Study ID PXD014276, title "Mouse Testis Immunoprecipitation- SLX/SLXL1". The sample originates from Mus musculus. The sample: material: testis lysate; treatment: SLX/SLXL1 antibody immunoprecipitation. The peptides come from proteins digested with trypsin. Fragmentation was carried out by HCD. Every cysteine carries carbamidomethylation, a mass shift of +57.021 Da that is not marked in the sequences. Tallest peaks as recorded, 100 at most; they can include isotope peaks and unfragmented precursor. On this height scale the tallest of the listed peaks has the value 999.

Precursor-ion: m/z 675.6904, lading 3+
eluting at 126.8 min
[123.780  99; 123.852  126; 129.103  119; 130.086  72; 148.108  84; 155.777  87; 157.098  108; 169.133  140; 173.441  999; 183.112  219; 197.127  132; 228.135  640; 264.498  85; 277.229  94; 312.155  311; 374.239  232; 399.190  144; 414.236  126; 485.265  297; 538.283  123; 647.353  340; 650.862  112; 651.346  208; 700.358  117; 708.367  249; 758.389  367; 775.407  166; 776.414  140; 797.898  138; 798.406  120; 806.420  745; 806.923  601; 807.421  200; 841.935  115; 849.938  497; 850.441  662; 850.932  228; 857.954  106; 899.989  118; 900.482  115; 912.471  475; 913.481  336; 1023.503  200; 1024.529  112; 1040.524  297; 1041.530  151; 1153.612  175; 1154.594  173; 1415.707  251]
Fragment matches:
y14(2+) 806.42
y15(2+) iso1 850.44
b3 228.14
y14(2+) iso1 806.92
y15(2+) 849.94
y8 912.47
y7-17 758.39
y6 647.35
y8 iso1 913.48
int. PVD 312.16
y9 1040.52
y12 1415.71
y12(2+) 708.37
y4 374.24
y9-17 1023.50
y14(2+) iso2 807.42
y10 1153.61
y7 775.41
y9 iso1 1041.53
int. SPVD 399.19
y7 iso1 776.41
int. PV-28 169.13
y14-17(2+) 797.90
int. PV 197.13
b5 414.24
y14-17(2+) iso1 798.41
y1-18 129.10
int. GV 157.10
y1-17 130.09
Proposed sequence: AGVVSPVDFLQHQSWGGIK
ID confidence: confident, 99%
Other candidates: none
Chemical formula: C93H141N25O26
Monoisotopic mass: 2024.0480 Da
Backbone bonds with an ion: 10 of 18
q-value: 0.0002
Observed mass: 2024.049 Da
Residues the ladder does not order: A1-V3, P6-V7, D8-F9, S14-W15, G16-K19